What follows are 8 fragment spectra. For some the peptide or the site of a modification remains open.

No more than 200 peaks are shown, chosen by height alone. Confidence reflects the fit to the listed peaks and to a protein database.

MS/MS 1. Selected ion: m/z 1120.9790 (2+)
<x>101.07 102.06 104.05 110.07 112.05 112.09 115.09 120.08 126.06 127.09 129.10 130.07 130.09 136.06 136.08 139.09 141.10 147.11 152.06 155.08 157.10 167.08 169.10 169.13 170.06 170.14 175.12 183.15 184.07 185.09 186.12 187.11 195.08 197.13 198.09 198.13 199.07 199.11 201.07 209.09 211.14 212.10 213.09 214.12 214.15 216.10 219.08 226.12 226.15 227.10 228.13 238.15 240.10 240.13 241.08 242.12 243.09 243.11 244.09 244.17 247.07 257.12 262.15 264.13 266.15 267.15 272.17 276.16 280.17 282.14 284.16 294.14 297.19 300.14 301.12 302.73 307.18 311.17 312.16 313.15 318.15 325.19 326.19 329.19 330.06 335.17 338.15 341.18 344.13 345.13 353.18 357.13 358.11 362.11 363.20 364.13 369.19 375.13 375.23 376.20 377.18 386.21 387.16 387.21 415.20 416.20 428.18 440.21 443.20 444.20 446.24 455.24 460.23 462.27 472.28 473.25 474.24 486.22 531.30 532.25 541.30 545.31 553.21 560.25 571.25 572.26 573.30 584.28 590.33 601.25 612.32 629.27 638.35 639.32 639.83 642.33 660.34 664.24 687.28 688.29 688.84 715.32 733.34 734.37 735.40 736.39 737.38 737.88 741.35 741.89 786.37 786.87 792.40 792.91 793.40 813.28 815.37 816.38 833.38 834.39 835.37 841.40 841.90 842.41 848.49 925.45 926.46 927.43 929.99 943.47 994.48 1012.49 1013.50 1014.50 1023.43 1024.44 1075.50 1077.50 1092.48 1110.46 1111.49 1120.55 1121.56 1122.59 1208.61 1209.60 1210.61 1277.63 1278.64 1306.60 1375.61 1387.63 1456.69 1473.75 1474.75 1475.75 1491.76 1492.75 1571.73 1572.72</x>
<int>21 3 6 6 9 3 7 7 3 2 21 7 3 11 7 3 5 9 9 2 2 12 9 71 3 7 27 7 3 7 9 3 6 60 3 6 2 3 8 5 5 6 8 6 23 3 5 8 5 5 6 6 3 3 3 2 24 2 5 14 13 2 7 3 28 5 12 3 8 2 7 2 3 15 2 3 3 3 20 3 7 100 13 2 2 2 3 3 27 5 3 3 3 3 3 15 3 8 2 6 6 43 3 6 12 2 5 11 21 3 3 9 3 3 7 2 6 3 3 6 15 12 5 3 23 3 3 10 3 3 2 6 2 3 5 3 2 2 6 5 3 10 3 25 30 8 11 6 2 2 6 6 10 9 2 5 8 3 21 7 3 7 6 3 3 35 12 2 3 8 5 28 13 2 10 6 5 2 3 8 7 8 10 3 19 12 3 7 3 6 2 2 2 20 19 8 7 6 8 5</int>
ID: unassigned

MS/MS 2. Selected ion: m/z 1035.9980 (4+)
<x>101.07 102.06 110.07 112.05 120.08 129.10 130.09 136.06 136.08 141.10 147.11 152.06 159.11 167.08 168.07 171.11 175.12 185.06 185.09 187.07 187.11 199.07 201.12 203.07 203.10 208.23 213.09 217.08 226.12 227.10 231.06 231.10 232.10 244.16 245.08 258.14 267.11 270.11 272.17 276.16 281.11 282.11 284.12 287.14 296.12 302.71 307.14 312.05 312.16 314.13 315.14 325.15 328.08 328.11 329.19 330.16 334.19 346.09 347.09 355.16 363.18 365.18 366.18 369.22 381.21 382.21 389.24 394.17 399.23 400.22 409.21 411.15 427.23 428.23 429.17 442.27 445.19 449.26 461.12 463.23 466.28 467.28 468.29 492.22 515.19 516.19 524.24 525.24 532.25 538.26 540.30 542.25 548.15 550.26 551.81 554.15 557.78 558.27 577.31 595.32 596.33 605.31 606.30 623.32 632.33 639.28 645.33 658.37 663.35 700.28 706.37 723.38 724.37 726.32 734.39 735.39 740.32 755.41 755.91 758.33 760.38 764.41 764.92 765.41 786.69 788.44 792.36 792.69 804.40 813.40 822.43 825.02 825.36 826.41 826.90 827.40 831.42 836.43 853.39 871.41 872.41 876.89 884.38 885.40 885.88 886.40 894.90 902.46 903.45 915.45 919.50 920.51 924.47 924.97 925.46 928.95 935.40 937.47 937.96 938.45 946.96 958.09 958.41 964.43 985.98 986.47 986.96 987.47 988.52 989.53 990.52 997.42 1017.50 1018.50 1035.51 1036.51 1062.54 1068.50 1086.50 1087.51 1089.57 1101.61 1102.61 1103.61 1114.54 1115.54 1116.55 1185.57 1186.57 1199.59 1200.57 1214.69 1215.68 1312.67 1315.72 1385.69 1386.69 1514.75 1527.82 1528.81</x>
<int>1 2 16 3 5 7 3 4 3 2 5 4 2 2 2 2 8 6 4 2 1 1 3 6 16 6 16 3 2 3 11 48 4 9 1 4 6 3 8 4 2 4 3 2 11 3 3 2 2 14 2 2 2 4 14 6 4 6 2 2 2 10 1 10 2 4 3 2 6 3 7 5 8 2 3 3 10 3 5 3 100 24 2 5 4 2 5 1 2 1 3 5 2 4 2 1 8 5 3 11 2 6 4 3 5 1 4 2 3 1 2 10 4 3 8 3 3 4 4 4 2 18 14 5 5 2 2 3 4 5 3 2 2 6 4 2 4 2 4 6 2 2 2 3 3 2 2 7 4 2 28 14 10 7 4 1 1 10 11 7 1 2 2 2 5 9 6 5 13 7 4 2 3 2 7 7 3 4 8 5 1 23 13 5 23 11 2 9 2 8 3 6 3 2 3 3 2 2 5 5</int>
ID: no reliable match

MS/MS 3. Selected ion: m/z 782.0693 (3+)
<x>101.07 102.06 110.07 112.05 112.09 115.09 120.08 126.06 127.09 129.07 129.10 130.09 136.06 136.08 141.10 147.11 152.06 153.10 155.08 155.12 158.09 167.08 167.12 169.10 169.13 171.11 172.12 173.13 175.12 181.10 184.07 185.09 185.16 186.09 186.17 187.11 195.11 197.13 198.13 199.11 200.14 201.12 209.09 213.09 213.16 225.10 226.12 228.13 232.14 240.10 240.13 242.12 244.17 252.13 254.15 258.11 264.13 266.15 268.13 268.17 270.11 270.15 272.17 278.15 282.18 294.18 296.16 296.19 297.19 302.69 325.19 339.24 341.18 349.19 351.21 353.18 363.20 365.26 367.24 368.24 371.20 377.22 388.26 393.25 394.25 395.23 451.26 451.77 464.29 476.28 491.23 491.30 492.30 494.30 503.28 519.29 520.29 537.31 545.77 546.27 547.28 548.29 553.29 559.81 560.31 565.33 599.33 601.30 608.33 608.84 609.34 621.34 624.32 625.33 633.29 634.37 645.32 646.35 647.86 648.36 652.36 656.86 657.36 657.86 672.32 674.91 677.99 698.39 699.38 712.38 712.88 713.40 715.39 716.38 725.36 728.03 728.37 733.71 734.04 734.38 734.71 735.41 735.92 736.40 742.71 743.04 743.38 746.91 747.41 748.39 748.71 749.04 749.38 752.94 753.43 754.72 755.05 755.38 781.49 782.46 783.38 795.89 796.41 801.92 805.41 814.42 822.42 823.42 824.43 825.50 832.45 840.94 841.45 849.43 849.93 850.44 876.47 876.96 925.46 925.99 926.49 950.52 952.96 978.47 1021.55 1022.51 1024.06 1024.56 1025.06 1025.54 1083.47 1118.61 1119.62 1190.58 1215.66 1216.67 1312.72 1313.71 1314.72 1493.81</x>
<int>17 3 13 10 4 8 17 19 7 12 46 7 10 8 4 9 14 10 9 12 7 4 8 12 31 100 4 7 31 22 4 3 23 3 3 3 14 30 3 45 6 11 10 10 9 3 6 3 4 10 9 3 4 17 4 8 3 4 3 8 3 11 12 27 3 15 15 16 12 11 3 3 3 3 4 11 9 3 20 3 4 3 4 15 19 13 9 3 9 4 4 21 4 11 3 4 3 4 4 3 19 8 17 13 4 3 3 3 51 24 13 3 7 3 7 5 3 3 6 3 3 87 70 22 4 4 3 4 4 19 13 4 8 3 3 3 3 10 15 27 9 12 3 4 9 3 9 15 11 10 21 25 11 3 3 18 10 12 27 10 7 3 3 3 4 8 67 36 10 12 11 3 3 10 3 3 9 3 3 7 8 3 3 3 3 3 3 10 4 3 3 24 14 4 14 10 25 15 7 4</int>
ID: no confident match

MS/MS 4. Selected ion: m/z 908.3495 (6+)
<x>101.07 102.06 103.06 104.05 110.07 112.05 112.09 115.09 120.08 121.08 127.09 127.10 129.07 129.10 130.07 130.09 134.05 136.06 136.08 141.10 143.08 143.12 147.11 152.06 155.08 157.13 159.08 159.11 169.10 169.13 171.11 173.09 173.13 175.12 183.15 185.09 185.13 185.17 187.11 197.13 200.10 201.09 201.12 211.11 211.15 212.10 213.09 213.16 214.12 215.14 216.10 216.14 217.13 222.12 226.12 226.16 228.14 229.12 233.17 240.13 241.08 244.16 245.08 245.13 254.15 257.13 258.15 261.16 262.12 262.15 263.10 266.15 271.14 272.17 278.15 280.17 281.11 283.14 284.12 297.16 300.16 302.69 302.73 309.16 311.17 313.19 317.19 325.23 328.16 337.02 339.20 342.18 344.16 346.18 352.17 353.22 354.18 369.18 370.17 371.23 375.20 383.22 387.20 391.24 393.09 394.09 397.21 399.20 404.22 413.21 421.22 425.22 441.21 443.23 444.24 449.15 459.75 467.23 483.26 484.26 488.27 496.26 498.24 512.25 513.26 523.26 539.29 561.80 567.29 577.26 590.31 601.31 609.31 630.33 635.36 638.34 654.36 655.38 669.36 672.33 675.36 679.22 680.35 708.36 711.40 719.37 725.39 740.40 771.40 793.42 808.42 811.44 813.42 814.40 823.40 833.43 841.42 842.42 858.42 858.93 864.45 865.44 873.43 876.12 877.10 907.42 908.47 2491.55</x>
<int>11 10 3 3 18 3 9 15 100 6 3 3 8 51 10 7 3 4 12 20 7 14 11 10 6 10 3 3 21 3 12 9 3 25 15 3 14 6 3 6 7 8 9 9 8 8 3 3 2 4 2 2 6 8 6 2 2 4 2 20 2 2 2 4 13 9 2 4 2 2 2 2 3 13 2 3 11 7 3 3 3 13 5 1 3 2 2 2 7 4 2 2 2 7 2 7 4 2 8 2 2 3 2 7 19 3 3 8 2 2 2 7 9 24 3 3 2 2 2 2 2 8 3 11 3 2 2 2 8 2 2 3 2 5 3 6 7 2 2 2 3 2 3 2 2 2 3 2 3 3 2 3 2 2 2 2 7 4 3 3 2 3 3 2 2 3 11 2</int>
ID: unknown

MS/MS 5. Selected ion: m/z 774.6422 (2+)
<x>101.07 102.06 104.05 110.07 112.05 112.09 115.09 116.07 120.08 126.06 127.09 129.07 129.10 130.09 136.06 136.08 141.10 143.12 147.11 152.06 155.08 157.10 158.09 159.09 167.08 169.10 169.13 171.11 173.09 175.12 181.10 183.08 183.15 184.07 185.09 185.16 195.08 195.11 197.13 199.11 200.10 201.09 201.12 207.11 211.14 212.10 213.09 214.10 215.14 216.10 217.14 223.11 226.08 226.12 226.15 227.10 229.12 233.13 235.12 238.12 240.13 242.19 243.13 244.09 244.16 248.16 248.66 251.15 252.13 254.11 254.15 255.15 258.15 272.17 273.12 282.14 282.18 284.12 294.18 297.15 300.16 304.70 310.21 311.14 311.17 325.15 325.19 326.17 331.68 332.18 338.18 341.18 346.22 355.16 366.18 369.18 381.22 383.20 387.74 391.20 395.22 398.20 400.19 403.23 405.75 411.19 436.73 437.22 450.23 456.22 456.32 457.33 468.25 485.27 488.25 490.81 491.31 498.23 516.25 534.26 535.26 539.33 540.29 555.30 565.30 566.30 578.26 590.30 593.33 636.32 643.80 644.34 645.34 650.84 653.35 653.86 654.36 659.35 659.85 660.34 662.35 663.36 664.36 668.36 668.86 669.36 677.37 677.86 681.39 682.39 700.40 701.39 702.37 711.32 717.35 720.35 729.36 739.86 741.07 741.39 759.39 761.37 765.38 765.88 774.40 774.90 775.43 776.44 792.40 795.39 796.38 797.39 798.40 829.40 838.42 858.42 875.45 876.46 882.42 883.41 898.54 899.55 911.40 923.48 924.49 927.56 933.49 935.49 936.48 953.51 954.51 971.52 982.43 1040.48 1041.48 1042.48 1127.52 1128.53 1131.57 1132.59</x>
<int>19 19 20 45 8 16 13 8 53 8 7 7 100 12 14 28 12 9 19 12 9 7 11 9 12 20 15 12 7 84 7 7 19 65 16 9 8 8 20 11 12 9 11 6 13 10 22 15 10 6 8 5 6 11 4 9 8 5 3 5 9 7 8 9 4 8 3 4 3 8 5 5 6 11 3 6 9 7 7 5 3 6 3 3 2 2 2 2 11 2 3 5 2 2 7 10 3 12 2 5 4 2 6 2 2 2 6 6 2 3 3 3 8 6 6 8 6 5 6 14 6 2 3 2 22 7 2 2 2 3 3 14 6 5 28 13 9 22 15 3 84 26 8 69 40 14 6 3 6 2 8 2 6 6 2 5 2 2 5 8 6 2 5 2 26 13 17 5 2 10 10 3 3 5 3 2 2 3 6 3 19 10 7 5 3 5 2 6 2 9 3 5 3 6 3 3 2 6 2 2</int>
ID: unassigned

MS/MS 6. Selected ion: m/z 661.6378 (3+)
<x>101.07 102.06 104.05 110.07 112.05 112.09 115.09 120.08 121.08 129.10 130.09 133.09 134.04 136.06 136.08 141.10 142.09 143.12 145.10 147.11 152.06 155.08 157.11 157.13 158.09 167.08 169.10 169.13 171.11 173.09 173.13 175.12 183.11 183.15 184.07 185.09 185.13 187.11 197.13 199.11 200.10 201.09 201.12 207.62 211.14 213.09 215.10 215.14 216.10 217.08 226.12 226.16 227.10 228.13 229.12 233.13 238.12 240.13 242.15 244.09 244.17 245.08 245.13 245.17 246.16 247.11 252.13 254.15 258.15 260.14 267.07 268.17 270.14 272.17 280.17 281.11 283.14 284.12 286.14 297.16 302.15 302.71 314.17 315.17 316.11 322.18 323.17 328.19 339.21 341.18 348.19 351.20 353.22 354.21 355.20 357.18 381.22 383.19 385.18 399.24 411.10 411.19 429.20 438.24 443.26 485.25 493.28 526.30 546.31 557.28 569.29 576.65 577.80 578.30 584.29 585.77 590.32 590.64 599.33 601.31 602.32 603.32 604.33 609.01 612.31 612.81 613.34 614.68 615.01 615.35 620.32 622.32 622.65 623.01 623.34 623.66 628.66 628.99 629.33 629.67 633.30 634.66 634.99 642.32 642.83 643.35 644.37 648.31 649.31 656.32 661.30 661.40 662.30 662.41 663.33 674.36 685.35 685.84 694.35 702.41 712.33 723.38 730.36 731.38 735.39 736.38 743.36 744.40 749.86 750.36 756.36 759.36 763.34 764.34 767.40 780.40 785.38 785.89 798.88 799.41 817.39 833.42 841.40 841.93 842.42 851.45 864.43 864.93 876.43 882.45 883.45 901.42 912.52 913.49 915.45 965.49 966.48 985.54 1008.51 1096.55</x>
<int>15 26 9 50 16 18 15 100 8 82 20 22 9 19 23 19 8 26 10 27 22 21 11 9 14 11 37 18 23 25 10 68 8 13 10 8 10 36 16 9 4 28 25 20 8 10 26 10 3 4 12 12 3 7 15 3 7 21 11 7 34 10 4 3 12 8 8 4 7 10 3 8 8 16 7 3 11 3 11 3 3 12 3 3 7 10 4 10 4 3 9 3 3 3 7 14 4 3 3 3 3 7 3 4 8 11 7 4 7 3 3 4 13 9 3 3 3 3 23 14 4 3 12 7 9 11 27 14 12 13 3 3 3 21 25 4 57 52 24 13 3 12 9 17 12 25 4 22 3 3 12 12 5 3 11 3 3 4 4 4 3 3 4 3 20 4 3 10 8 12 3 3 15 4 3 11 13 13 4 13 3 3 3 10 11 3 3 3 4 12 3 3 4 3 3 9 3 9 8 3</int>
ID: no reliable match

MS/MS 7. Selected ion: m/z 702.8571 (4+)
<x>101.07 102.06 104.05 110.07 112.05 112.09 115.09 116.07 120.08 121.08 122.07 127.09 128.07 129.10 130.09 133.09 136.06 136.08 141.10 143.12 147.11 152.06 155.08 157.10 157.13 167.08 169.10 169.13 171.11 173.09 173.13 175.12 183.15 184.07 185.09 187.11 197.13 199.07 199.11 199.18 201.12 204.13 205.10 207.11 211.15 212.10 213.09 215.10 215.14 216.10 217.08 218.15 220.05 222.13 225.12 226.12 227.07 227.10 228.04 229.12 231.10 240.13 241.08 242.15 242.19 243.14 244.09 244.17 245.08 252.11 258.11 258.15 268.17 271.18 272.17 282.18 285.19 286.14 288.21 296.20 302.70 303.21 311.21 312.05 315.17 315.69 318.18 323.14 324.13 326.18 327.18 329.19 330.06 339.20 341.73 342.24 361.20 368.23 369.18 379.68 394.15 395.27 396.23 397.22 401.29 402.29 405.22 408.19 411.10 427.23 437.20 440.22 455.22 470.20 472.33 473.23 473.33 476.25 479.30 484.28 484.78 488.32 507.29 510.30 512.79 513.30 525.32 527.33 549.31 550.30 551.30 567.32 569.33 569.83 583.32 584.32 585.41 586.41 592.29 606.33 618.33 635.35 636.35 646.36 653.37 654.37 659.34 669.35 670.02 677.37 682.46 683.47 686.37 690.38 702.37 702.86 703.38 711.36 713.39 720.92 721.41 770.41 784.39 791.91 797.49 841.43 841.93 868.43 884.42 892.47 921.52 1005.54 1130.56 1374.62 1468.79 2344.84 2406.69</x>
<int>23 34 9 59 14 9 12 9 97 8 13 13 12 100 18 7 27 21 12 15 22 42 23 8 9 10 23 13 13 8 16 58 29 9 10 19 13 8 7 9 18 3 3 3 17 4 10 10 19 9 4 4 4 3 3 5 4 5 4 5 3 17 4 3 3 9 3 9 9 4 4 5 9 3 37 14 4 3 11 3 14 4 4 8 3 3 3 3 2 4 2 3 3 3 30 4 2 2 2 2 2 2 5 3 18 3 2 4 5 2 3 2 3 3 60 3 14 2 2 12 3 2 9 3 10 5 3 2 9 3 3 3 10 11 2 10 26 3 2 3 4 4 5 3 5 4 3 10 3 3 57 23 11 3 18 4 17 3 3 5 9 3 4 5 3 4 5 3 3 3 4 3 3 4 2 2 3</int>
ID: no reliable match

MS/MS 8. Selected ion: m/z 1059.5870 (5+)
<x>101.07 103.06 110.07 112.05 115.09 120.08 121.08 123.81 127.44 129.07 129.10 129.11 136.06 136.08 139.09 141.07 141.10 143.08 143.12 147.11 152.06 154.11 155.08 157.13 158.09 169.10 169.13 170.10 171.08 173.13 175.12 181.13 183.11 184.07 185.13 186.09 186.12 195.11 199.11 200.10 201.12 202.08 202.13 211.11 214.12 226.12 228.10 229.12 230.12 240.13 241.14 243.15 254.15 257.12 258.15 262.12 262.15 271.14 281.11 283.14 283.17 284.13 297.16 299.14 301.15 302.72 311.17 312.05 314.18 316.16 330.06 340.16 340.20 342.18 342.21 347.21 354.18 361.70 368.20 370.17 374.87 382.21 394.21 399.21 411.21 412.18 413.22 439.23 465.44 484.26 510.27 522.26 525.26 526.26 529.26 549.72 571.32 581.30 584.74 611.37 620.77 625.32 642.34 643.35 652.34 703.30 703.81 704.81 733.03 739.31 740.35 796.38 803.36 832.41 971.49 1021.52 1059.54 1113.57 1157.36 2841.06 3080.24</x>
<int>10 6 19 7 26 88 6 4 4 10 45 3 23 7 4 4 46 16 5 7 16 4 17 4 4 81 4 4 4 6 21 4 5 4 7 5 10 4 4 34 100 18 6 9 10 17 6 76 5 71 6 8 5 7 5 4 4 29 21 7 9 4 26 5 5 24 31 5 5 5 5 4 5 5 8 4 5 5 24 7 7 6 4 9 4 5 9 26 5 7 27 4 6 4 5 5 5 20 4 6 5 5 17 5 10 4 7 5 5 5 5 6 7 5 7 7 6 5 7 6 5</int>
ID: none found

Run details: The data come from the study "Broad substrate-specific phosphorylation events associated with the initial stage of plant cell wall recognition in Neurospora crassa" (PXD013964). Organism: Neurospora crassa. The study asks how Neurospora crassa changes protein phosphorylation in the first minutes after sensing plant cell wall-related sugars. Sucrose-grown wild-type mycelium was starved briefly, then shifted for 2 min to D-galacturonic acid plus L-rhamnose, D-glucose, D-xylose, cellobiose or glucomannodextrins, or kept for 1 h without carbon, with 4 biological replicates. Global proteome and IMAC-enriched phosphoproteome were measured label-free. Enzyme: trypsin. The mass spectrometer used for acquisition was Q Exactive.